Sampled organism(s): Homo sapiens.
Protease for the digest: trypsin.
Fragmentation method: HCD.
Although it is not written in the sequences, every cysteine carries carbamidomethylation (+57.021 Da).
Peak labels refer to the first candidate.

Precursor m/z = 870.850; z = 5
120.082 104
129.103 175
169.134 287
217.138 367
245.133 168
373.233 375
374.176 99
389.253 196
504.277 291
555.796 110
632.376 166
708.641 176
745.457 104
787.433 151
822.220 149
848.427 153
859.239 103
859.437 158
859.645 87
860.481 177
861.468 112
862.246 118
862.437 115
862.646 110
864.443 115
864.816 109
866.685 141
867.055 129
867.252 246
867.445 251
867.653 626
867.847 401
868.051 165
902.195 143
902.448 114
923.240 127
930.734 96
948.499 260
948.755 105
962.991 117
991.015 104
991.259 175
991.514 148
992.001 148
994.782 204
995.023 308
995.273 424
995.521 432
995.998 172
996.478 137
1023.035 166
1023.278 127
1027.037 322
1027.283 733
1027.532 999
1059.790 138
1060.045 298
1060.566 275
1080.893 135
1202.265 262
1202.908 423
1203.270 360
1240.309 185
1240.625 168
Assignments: y3 +TLR 389.253; y4 +D 504.277; y5 +K 632.376; y6 +L 745.457; y6^2+ 373.233; y7 +D 860.481; y9^2+ +SY 555.796; b2 +LM 245.133; b3 +E 374.176; b29^3+ 1202.265; a2 217.138; p-18^5+ 867.055; p-17^5+ 867.252; imm(F) 120.082; p-17^5+ M+1 867.445; p-17^5+ M+2 867.653; p-17^5+ M+3 867.847
Assignment: LMEWTSLQNMRETRVDLHLPRFKVEESYDLKDTLR selected as M+1
Confidence in the match: 0.40
Other contenders: LMEWTSLQN(+0.98)MRETRVDLHLPRFKVEESYDLKDTLR [0.10]; LMEWTSLQ(+0.98)NMRETRVDLHLPRFKVEESYDLKDTLR [0.05]